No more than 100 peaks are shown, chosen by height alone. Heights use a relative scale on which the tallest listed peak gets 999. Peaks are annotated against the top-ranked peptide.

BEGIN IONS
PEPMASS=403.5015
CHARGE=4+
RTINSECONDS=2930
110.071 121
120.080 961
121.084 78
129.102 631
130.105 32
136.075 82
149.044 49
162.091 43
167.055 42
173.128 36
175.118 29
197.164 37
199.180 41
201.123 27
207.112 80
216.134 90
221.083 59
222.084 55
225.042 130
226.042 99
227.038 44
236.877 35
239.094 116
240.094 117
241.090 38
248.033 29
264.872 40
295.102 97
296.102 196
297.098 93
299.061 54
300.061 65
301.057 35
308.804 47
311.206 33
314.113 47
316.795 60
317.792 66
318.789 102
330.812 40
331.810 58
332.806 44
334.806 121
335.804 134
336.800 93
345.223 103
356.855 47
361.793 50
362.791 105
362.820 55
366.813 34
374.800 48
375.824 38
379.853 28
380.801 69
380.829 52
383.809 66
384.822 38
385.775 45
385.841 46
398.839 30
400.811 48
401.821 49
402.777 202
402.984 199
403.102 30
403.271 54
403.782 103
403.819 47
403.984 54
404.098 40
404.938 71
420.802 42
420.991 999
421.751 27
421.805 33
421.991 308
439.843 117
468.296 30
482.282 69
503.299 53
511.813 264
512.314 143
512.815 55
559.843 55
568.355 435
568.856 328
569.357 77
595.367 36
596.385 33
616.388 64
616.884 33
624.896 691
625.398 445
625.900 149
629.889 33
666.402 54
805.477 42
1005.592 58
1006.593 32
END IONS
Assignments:
- y3 +LRG, 345.223
- y4 +H, 482.282
- y5 +L, 595.367
- y6 +A, 666.402
- y8(2+) +LR, 468.296
- y9(2+) +S, 511.813
- y10(2+) +L, 568.355
- y11(2+) +L, 624.896
- y7-NH3, 805.477
- y9-NH3, 1005.592
- y9-NH3(2+), 503.299
- y10-NH3(2+), 559.843
- y11-NH3(2+), 616.388
- a2, 207.112
- imm H, 110.071
- imm F, 120.080
- imm F 13C, 121.084
- y9(2+) 13C, 512.314
- y9(2+) 13C2, 512.815
- y10(2+) 13C, 568.856
- y10(2+) 13C2, 569.357
- y11-NH3(2+) 13C, 616.884
- y11(2+) 13C, 625.398
- y11(2+) 13C2, 625.900
- y9-NH3 13C, 1006.593
Leading candidate: FSKLLSLRALHLRG
Match probability: 99%
Calculated monoisotopic mass: 1609.9780 Da
Mass error: -0.7 ppm
Bond coverage: 8 of 13
Protein: Toll-like receptor 8 (TLR8, Q9NR97)
Residues: 363-376
Organism: Homo sapiens
Neutral mass: 1609.977 Da
Residues the ladder does not order: F1-K3, L7-R8, L12-G14

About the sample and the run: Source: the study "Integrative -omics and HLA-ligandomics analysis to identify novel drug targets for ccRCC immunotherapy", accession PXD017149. Source species: Homo sapiens. Sample details: material: tumor tissue; clinical group: clear cell renal cell carcinoma; extract: HLA class II peptides (Tü39 and L243 immunoprecipitation). No digest: the peptides were measured without adding a protease. Measured on LTQ Orbitrap (HCD).